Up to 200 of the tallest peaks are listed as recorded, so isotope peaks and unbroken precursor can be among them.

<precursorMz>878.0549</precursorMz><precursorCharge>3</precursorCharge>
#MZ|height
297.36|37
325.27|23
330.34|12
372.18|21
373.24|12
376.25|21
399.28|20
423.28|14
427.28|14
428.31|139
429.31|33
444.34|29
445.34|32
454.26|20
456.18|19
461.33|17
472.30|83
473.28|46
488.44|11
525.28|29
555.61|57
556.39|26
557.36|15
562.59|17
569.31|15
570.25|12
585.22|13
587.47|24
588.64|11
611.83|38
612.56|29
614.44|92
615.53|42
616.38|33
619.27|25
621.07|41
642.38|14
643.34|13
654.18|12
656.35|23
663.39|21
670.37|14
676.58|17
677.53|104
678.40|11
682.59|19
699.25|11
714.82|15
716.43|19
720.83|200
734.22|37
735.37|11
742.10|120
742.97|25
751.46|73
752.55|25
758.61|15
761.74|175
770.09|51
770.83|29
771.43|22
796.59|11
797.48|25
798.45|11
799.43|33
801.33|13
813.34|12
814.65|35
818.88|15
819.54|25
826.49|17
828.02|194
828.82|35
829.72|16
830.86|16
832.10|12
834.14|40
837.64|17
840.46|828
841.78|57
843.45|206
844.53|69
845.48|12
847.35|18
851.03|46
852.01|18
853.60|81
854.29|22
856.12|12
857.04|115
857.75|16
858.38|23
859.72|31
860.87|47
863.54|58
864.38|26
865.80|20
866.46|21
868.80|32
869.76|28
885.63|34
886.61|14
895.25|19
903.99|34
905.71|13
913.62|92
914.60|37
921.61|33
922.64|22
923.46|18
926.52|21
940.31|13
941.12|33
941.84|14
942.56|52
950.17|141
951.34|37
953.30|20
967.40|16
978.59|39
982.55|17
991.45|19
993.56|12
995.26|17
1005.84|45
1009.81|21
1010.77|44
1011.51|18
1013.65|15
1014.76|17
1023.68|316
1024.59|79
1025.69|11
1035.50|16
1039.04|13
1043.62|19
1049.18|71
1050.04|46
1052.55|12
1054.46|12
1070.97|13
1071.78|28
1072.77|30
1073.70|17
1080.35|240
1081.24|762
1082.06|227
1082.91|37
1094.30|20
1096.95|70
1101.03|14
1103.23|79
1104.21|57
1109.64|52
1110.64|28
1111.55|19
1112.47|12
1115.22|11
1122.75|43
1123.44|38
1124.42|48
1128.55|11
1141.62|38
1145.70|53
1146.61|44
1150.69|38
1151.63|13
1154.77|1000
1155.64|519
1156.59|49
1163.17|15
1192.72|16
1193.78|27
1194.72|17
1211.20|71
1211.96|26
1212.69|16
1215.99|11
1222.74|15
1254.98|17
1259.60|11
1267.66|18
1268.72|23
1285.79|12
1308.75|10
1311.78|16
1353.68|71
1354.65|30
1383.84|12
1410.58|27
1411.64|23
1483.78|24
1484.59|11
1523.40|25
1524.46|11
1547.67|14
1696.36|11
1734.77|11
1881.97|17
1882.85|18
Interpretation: GGPIFDM(ox)EDGDMEIGMGIHGEPGVR
Conf.: near certain, 99%
Chemical formula: C110H170N30O39S3
Theoretical neutral mass: 2631.1404 Da
Explained intensity: 43%
Cleavages seen: 16 of 24
Peak identities:
428.31	y4
614.44	y6
751.46	y7
921.61	y9
1109.64	y11
611.83	y12²⁺
742.10	y14²⁺
799.43	y15²⁺
828.02	y16²⁺
950.17	y18²⁺
1023.68	y19²⁺
1081.24	y20²⁺
1154.77	y21²⁺
1211.20	y22²⁺
840.46	y23³⁺
325.27	b4
472.30	b5
587.47	b6
863.54	b8
978.59	b9
1410.58	b13
1103.23	b21²⁺
429.31	y4 M+1
588.64	b6 M+1
615.53	y6 M+1
752.55	y7 M+1
922.64	y9 M+1
1110.64	y11 M+1
1411.64	b13 M+1

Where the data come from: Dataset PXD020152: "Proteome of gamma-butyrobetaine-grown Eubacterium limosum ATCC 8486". Sample: Eubacterium limosum. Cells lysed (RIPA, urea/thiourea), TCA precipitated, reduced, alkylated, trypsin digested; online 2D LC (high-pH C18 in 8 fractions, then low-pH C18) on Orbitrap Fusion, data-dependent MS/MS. Sample conditions: strain: ATCC 8486; genome: CP019962.1; material: cells; treatment: gamma-butyrobetaine as growth substrate; dose: 50 mM; medium: defined anaerobic low salt medium. The enzyme used for digestion was trypsin. Instrument of acquisition: Orbitrap Fusion. Fragment tolerance: 0.5 m/z.